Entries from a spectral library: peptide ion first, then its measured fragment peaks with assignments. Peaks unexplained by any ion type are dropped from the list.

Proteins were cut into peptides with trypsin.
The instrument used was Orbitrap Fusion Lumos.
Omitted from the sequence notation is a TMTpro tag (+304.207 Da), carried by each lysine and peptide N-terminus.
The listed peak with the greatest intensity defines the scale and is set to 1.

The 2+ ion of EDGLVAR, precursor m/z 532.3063
> 515.329: 1.00 <y5>
> 719.388: 0.42 <b4>
> 175.119: 0.32 <y1>
> 549.284: 0.21 <b2>
> 606.305: 0.19 <b3>
> 818.459: 0.18 <b5>
> 630.357: 0.16 <y6>
> 691.395: 0.13 <a4>
> 229.129: 0.10 <y2-NH3>
> 246.156: 0.07 <y2>
> 328.197: 0.06 <y3-NH3>
> 305.215: 0.05 <whole tag>
> 434.255: 0.05 <b1>
> 345.224: 0.04 <y3>
> 613.328: 0.04 <y6-NH3>
> 790.462: 0.03 <a5>
> 286.139: 0.03 <internal-DGL>
> 270.180: 0.02 <internal-GLV>
> 458.310: 0.02 <y4>
> 498.304: 0.02 <y5-NH3>
> 385.205: 0.01 <internal-DGLV>
Assignment confidence: high